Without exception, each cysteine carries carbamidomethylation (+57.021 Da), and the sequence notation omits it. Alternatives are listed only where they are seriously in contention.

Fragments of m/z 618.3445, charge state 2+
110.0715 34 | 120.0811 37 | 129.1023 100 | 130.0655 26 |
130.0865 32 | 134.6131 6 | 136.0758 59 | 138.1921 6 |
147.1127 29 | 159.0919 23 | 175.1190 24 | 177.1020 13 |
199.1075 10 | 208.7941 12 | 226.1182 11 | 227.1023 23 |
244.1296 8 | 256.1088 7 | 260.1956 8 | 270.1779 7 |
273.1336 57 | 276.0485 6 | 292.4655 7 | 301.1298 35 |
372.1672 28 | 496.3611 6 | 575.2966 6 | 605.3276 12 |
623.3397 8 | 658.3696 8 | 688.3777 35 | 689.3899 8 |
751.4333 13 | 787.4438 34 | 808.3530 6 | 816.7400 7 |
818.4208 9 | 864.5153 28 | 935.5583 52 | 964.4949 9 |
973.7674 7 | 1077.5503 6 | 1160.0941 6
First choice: NWALKESFIK
Confidence in the match: near certain
Next best: n/a
Modifications: none | Intensity explained: 53% | Bonds covered: 6 of 9 | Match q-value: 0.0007 | Source protein: L-aminoadipate-semialdehyde dehydrogenase-phosphopantetheinyl transferase (AASDHPPT, Q9NRN7) | Organism: Homo sapiens | Residues whose order the peaks leave open: N1-W2, E6-F8
Fragment assignments: 147.1127 -> y1 +K, 260.1956 -> y2 +I, 623.3397 -> y5 +ESF, 751.4333 -> y6 +K, 864.5153 -> y7 +L, 935.5583 -> y8 +A, 301.1298 -> b2 +NW, 372.1672 -> b3 +A, 129.1023 -> y1-H2O, 130.0865 -> y1-NH3, 605.3276 -> y5-H2O, 273.1336 -> a2, 120.0811 -> F immonium, 159.0919 -> W immonium

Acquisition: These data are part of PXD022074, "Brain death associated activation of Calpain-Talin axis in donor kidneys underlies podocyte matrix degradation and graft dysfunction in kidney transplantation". Organism(s): Homo sapiens. Recorded for this sample: run type: fraction series; material: kidney cortex biopsy, pooled; fraction: gel slice 16. Enzyme used for proteolysis: trypsin. Acquired on Q Exactive HF.